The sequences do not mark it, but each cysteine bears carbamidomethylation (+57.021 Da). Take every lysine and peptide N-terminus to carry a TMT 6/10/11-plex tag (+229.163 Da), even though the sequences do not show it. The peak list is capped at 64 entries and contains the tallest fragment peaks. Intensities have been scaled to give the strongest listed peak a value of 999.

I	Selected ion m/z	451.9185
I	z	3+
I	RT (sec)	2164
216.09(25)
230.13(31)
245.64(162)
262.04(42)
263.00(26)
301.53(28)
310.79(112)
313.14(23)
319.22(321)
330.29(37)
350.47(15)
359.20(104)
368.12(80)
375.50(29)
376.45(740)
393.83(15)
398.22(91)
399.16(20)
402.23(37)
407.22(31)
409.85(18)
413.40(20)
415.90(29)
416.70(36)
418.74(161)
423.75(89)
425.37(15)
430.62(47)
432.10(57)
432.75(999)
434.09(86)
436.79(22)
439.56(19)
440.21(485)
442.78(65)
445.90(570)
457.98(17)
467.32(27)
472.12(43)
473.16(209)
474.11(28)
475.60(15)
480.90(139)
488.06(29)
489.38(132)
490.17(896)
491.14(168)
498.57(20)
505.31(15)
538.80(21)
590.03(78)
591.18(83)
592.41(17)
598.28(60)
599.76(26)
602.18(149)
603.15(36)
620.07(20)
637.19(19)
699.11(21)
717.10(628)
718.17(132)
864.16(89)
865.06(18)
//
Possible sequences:
1) ATAEDFNK	0.99
Molecular formula: C54[13C]8H98N12[15N]2O19; Share of listed intensity explained: 71%; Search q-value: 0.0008; Protein match: Engulfment and cell motility protein 2 (Elmo2, Q8BHL5); Location: 477-484; Species: Mus musculus; Precursor neutral mass: 1352.734 Da
Marked peaks:
- 432.75: b(6)++
- 490.17: y(2)
- 376.45: y(4)++ or y(1)
- 717.10: b(5)
- 445.90: parent-H2O+++
- 319.22: y(3)++
- 473.16: b(3)
- 491.14: y(2) 13C
- 245.64: y(2)++
- 602.18: b(4)
- 480.90: b(7)-H2O++
- 718.17: b(5) 13C
- 359.20: b(5)++ or y(1)-NH3
- 864.16: b(6)
- 423.75: b(6)-H2O++
- 402.23: b(2)
- 603.15: b(4) 13C
- 474.11: b(3) 13C
- 301.53: b(4)++
- 865.06: b(6) 13C

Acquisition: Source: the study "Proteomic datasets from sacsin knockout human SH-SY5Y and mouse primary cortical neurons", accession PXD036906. The sample originates from Mus musculus. Enzyme: trypsin. Precursors were fragmented using CID. MS2 resolution: low (0.5 m/z tolerance).